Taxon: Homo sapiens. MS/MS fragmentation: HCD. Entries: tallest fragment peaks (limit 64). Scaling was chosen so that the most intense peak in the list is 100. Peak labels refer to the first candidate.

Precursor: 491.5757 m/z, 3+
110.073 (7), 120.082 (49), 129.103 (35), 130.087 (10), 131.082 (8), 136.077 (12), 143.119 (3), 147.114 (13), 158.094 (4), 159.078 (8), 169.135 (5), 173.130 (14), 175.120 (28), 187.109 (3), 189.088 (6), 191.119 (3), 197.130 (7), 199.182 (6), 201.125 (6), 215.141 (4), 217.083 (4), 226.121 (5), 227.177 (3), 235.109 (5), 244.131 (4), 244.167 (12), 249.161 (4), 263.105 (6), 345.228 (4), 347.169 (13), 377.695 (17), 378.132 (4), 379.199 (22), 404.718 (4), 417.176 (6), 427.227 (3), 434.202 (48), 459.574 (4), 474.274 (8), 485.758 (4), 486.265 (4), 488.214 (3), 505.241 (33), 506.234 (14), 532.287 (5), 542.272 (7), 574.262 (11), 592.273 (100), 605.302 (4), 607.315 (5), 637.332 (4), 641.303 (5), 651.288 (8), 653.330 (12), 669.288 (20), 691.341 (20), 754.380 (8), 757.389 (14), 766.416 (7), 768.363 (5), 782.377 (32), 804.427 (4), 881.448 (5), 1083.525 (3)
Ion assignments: 592.273 y6; 120.082 imm. F; 434.202 y4; 505.241 y5; 782.377 b6; 175.120 y1; 669.288 b5; 691.341 y7; 347.169 y3; 136.077 imm. Y; 574.262 y6-H2O; 754.380 a6; 159.078 SA internal; 131.082 SA-CO internal; 651.288 b5-H2O; 263.105 b2; 417.176 y4-NH3; 881.448 b7; 235.109 a2; 158.094 y1-NH3; 244.131 DK internal; 378.132 b3; 804.427 y8; 488.214 b4-H2O; 187.109 VS internal
Peptide: FDDKYIVSASGDR - 0.99
Modifications: none; Monoisotopic mass: 1471.6943 Da; Intensity explained: 59%; Bonds covered: 9 of 12; Observed mass: 1471.705 Da